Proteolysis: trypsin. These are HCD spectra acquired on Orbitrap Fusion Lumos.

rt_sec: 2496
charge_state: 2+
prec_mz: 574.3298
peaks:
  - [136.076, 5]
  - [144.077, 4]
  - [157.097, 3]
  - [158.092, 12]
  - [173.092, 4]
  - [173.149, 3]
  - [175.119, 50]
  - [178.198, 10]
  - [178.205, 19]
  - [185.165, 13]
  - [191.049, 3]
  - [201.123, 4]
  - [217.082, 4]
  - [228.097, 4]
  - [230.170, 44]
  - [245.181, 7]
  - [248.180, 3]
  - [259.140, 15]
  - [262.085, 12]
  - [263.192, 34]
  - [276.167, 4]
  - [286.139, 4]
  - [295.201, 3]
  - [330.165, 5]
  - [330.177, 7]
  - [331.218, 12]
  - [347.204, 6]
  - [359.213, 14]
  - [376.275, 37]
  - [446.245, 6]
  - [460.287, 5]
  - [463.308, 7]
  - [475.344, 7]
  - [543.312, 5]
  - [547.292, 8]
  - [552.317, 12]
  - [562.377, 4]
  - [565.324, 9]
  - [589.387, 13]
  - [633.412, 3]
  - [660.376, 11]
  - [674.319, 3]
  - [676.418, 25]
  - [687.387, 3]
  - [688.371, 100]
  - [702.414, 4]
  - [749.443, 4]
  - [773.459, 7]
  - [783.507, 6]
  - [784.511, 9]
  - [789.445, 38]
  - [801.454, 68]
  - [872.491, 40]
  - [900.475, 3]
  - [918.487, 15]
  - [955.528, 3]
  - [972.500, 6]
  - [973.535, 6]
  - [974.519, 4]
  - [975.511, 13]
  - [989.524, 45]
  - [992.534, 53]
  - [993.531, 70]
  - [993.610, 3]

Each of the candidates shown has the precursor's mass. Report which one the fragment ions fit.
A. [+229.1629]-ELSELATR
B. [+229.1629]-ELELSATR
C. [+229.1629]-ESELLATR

C, sequence [+229.1629]-ESELLATR.

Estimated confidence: 99%
Labelled peaks: b4 688.37, b5 801.45, y1 175.12, whole tag 230.17, b6 872.49, y7 789.45, y2-17 259.14, b1 359.21, y1-17 158.09, a1 331.22, a4 660.38, p-18^2+ 565.32, a3 547.29, y3-17 330.18, a5 773.46, b7 973.54, b2 446.25, y3 347.20, internal SEL 330.17, y4 460.29, y2 276.17, y6 702.41, internal SE 217.08, internal AT 173.09, b7-18 955.53